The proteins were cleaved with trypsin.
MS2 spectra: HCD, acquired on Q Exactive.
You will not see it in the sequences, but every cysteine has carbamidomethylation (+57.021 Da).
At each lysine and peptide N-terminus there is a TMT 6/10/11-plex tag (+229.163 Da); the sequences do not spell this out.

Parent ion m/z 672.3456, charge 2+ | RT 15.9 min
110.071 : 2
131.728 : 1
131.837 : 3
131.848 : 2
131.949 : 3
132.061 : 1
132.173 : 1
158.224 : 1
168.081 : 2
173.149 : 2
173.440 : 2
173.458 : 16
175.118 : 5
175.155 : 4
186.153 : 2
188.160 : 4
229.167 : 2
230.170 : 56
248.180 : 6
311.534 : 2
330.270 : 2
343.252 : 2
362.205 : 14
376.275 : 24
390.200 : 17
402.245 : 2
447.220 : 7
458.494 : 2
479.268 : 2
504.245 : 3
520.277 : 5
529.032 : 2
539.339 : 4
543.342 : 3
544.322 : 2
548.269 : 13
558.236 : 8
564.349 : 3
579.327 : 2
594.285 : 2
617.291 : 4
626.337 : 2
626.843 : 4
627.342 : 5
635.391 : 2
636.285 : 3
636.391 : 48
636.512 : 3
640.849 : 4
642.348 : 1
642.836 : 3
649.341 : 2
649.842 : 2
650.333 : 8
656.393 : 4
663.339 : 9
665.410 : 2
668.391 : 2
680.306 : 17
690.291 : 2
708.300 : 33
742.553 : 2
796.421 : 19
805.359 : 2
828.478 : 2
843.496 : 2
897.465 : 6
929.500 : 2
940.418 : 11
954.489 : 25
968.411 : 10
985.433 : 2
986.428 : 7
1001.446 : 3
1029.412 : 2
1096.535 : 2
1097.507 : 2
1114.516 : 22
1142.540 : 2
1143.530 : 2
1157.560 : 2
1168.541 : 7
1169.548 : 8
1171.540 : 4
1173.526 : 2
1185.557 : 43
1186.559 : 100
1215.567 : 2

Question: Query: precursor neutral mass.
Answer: Result 1342.677 Da; calc: (m/z − 1.00728) × 2.

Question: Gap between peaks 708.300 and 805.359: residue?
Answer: A difference of 97.059 is observed; it matches proline (P), residue mass 97.053.

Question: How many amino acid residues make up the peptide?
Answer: It contains 7 residues.

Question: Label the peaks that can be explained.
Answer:
376.275: y1 +K
539.339: y2 +Y
636.391: y3 +P
796.421: y4 +C
897.465: y5 +T
954.489: y6 +G
390.200: b1 +C
447.220: b2 +G
548.269: b3 +T
708.300: b4 +C
805.359: b5 +P
968.411: b6 +Y
690.291: b4-H2O
362.205: a1
520.277: a3
680.306: a4
940.418: a6
663.339: prec-H2O 2+
230.170: tag ion

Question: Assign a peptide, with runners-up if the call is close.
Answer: CGTCPYK 99%

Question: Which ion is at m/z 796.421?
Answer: m/z 796.421 represents y4, namely the last 4 residues (CPYK), charge 1+.

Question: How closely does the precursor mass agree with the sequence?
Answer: m/z calculated: 672.3462. Resulting error: -0.9 ppm.